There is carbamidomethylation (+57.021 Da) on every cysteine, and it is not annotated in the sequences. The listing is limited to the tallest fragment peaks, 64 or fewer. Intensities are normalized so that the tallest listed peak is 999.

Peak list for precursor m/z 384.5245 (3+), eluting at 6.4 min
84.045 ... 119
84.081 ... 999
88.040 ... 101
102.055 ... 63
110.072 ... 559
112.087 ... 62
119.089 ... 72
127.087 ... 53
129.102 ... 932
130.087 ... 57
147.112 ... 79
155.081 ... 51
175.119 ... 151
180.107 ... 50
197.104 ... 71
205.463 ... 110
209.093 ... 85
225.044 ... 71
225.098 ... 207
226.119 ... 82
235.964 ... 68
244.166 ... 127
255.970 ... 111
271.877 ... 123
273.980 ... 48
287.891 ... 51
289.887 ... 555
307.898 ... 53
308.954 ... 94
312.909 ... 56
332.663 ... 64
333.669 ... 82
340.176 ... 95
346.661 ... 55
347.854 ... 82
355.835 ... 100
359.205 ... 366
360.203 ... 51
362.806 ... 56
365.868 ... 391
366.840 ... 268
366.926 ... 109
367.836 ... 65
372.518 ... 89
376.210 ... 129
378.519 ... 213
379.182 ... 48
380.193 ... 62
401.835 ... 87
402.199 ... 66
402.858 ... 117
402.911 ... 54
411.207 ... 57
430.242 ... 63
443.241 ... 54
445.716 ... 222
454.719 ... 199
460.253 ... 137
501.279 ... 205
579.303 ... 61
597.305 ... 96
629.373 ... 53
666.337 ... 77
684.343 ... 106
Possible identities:
1. DKSHSHTPSR 99%
Mods: none
Molecular formula: C46H74N18O17
Error: +3.2 ppm
Backbone bonds with an ion: 8 of 9
Protein: Serine/arginine repetitive matrix protein 2 (SRRM2, Q9UQ35)
Position in protein: 470-479
Protein's organism: Homo sapiens
Neutral mass: 1150.552 Da
Residues the ladder does not order: D1-K2
Fragment matches: 175.119 -> y1, 359.205 -> y3, 180.107 -> y3^2, 460.253 -> y4, 597.305 -> y5, 684.343 -> y6, 411.207 -> y7^2, 454.719 -> y8^2, 346.661 -> b6^2, 445.716 -> b8^2, 579.303 -> y5-H2O, 666.337 -> y6-H2O, 333.669 -> y6-H2O^2, 402.199 -> y7-H2O^2, 226.119 -> b2-H2O, 88.040 -> a1, 378.519 -> prec-H2O^3, 84.081 -> imm K-NH3, 110.072 -> imm H, 112.087 -> imm R-NH3

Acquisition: Species sampled: Homo sapiens. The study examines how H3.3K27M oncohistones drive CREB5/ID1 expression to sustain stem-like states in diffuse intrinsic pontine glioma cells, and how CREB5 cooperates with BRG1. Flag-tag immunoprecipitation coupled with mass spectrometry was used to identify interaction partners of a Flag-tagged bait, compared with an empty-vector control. Digestion of the proteins employed trypsin. Setup: Q Exactive HF, HCD.